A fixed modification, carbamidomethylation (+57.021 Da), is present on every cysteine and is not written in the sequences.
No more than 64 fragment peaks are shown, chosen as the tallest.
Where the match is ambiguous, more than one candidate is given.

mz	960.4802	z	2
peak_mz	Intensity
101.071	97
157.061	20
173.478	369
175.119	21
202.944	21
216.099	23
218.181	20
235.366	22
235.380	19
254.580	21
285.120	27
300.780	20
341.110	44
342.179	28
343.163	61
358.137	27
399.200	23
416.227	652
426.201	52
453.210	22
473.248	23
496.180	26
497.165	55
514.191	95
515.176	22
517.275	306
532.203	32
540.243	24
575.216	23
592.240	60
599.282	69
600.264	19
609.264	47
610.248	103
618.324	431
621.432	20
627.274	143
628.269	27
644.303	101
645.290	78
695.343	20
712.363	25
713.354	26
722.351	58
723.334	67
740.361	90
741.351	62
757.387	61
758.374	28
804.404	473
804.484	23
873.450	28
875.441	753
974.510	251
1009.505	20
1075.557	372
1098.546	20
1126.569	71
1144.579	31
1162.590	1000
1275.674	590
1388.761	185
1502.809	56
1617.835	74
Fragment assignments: 1162.590 -> y11, 875.441 -> y8, 416.227 -> y4, 1275.674 -> y12, 804.404 -> y7, 618.324 -> y6, 1075.557 -> y10, 517.275 -> y5, 974.510 -> y9, 1388.761 -> y13, 627.274 -> b6-H2O, 101.071 -> imm. Q, 514.191 -> b5-H2O, 740.361 -> b7-H2O, 645.290 -> b6, 1617.835 -> y15, 741.351 -> b7-NH3, 343.163 -> N[+0.9840]NL internal, 1502.809 -> y14, 532.203 -> b5, 1144.579 -> y11-H2O, 758.374 -> b7, 873.450 -> y16++, 285.120 -> b3-H2O, 358.137 -> QN[+0.9840]N internal, 399.200 -> y4-NH3, 216.099 -> SQ internal, 515.176 -> b5-NH3, 175.119 -> y1, 157.061 -> b2-H2O, 1098.546 -> b11-H2O
Ranking:
1. SSQN[+0.9840]NLLSTVAWTTPSGR - high, 95%
Modifications: deamidation on N4; Formula: C81H130N24O30; Share of listed intensity explained: 79%; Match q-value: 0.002; Organism: Nitratidesulfovibrio vulgaris

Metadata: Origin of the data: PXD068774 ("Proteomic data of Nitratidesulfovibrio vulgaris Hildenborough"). Sample from Nitratidesulfovibrio vulgaris str. Hildenborough. The sample: strain: Hildenborough DSM 644; material: whole cell pellet; treatment: no sulfamethoxazole; dose: 0 µM; medium: hydrogen, acetate, sulfate; time: day 31, late stationary phase; extract: tryptic digest of crude extract. Peptides were generated by digestion with trypsin. The spectra come from Orbitrap Fusion, and fragmentation was by HCD.